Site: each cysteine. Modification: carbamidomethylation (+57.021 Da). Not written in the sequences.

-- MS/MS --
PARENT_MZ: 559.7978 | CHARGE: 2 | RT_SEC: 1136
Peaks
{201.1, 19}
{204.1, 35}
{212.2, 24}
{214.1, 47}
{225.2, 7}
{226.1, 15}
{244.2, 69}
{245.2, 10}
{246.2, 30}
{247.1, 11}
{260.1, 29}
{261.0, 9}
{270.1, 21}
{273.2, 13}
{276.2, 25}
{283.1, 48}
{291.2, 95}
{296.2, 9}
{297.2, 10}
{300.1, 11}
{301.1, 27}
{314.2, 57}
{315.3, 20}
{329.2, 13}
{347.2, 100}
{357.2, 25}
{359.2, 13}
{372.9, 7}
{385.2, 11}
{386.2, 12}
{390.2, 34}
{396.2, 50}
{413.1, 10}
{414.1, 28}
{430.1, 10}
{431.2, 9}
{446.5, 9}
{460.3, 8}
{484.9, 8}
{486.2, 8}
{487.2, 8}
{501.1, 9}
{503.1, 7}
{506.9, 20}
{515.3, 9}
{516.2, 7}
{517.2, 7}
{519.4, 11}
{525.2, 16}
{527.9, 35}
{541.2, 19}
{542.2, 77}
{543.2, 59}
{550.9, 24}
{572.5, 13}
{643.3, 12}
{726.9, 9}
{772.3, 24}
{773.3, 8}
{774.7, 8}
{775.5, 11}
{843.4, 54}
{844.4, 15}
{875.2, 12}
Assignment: M(ox)KAEAAGSLPK 0.99
Modified residues: oxidation on M1
Error: +0.8 ppm
Matched intensity: 27%
Cleavages seen: 6 of 10
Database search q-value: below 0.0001
From protein: Putative aliphatic sulfonates transport permease protein SsuC (ssuC, P40401)
Protein's organism: Bacillus subtilis
Order taken from the database: M1-K2, G7-S8, P10-K11
Matched peaks: {"y(2)-H2O": 226.1, "y(2)": 244.2, "b(2)": 276.2, "b(3)-H2O": 329.2, "b(3)": 347.2, "y(3)": 357.2, "y(5)": 501.1, "precursor-H2O++": 550.9, "y(7)": 643.3, "y(8)": 772.3, "y(8) isotope": 773.3, "y(9)": 843.4, "y(9) isotope": 844.4}

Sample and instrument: organism=Bacillus subtilis subsp. subtilis NCIB 3610 = ATCC 6051 = DSM 10. Peptides were produced with trypsin as the protease. Ion dissociation was performed by HCD. The fragment scans are low resolution (about ±0.5 m/z).